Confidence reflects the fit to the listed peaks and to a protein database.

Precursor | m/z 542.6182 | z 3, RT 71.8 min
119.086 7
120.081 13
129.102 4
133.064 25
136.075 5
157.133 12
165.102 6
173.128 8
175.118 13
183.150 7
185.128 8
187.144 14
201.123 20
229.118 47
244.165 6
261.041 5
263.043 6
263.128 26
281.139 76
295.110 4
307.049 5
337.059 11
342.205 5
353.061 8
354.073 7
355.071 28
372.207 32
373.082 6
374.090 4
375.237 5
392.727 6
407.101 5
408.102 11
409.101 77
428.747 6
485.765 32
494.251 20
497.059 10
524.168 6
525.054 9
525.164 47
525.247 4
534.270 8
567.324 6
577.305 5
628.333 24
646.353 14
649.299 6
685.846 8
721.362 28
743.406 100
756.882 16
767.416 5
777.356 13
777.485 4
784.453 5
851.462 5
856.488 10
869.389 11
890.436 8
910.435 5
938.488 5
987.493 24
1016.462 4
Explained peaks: 157.133 is a2+ | 175.118 is y1+ | 185.128 is b2+ | 392.727 is y7++ | 485.765 is y8++ | 534.270 is y9-H2O++ | 628.333 is y11++ | 685.846 is y12++ | 721.362 is y13++ | 756.882 is y14++ | 767.416 is y7-NH3+ | 784.453 is y7+
Peptide matches: {"IAADGIDWPTTGRPR": 0.99}
Molecular formula: C71H112N22O22; Calculated monoisotopic mass: 1624.8322 Da; Precursor mass error: +0.4 ppm; Share of listed intensity explained: 17%; Bond coverage: 7 of 14; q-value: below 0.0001; Protein's organism: Mycobacterium tuberculosis; Precursor neutral mass: 1624.833 Da; Order not shown by the fragments: G5-D7, P9-P14
Likely interfering peptide: VEIPGVDTVR [z=2] - 229.118 is b2+ | 342.205 is b3+ | 375.237 is y3+ | 646.353 is y6+ | 743.406 is y7+ | 856.488 is y8+

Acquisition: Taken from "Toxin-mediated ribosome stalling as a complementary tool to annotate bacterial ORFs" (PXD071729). The analysed material came from Mycobacterium tuberculosis H37Rv. Digestion enzyme: trypsin. The mass spectrometer was Orbitrap Eclipse.